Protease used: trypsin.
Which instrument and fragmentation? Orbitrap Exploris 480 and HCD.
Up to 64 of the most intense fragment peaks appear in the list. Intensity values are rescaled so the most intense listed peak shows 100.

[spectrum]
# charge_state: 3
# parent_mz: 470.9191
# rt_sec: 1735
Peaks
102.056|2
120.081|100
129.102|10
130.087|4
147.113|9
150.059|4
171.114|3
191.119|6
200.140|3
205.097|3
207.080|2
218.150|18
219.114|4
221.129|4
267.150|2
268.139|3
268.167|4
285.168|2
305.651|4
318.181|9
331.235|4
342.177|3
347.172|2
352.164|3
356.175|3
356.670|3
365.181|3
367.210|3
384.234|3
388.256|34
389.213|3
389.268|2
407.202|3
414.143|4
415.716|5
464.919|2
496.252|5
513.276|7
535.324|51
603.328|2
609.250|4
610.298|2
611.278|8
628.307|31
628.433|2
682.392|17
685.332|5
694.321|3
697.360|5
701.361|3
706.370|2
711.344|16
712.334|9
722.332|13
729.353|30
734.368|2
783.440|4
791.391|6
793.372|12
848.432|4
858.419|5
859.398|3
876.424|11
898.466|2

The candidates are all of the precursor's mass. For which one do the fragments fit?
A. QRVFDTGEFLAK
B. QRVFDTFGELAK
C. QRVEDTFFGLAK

C = QRVEDTFFGLAK. Per candidate, the matched b and y ions number 5 for A, 5 for B and 16 for C.

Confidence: 99%
Fragment matches: imm E 102.06; imm F 120.08; y1-H2O 129.10; y1-NH3 130.09; y1 147.11; int GL 171.11; y2-H2O 200.14; int FG 205.10; y2 218.15; b2-NH3 268.14; y5 2+ 268.17; b2 285.17; b5-H2O 2+ 305.65; int FGL 318.18; y3 331.24; int FFG 352.16; b6-H2O 2+ 356.18; b6-NH3 2+ 356.67; b6 2+ 365.18; b3-NH3 367.21; b3 384.23; y4 388.26; precursor-H2O 3+ 464.92; b4-NH3 496.25; b4 513.28; y5 535.32; b5-H2O 610.30; b5-NH3 611.28; b5 628.31; y6 682.39; a6 701.36; b6-H2O 711.34; b6-NH3 712.33; b6 729.35; y7 783.44; a7 848.43; b7-H2O 858.42; b7-NH3 859.40; b7 876.42; y8 898.47